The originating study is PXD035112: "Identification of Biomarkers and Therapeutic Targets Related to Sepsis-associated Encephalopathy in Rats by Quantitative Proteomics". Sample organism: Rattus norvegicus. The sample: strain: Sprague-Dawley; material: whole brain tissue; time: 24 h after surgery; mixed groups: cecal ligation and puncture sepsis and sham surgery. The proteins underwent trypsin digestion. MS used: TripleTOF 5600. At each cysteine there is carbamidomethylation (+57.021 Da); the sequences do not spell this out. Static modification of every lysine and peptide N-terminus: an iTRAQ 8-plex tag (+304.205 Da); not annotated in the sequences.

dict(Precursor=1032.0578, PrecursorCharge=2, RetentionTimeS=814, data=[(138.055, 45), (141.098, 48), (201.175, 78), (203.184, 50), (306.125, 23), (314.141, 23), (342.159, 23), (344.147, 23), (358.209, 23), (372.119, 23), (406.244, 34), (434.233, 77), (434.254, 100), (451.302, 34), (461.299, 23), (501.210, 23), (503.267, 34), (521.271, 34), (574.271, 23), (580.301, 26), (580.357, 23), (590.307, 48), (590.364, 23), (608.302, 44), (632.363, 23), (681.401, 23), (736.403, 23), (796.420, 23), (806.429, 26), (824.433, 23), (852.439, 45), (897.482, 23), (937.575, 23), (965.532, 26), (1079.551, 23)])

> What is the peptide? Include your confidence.
ESSPFINSTDTEK (0.99)

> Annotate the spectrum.
b_1 434.254; b_3-H2O 590.307; b_5 852.439; b_2-H2O 503.267; b_6 965.532; y_2 580.357; y_5 897.482; int. PFI 358.209; y_3 681.401; y_4 796.420; b_7 1079.551

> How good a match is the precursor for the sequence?
The calculated m/z comes out at 1032.0413, for an error of +16.0 ppm.